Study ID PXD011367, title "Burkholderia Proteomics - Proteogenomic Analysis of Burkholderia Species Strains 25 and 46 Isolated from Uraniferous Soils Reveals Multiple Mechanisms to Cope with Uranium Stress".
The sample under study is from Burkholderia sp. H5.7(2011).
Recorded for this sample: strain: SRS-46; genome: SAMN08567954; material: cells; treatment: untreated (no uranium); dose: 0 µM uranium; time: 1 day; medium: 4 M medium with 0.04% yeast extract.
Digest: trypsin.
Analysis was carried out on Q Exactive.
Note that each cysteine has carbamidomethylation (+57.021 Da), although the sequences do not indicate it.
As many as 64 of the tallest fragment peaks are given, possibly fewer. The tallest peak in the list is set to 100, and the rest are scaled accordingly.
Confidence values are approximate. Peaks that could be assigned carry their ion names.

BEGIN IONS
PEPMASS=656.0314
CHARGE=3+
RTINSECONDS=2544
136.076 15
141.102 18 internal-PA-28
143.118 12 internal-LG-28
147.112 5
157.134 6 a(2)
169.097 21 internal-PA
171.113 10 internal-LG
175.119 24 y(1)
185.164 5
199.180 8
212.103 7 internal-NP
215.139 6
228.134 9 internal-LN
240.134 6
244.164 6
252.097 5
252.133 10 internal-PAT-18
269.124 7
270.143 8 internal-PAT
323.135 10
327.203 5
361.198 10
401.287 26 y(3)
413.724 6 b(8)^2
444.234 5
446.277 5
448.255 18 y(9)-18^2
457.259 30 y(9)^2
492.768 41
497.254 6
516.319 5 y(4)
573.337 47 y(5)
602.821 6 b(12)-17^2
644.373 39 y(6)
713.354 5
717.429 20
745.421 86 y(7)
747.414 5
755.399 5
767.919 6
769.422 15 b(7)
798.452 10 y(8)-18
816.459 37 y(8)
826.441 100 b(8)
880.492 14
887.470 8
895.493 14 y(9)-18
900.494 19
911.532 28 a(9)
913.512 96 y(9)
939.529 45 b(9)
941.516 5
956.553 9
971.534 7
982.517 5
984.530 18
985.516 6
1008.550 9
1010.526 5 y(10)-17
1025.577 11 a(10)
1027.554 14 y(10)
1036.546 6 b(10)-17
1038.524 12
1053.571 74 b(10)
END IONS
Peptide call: AIREADLGLNPATAGDLIR (prob. 99%)
PTMs: none; Share of listed intensity explained: 74%; Cleavages seen: 11 of 18; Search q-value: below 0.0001; Residues whose order the peaks leave open: A1-L7